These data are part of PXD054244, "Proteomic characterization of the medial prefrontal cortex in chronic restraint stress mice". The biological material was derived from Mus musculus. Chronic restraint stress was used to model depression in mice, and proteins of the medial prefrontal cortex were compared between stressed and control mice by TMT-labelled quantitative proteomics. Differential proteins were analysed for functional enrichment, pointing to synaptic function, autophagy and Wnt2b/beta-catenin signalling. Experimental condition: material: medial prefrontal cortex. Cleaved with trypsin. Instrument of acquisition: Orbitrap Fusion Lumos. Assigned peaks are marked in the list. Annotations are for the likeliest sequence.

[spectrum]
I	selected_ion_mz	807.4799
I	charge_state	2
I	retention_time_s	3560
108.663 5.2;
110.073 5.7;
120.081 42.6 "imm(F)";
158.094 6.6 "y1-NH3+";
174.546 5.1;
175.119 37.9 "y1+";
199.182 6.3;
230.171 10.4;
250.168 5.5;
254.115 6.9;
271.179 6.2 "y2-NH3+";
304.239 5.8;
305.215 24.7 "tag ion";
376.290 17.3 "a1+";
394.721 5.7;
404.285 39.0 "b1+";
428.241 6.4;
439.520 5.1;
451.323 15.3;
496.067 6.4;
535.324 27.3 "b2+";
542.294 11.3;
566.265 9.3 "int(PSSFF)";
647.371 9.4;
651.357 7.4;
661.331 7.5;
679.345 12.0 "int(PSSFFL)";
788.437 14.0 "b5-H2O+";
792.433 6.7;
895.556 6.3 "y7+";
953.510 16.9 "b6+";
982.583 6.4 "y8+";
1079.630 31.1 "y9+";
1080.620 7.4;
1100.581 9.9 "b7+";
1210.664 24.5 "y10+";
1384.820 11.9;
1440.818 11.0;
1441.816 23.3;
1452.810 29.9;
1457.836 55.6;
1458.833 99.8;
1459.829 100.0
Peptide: [TMTpro]-VMPSSFFLLLR 99%
Modified residues: a TMTpro tag on the N-terminus
Molecular formula: C71[13C]7H125N15[15N]2O17S
Monoisotopic mass: 1612.9336 Da
Precursor error: +7.2 ppm
Protein: TIP41-like protein (Tiprl, Q8BH58)
Location: 174-184
Measured neutral mass: 1612.945 Da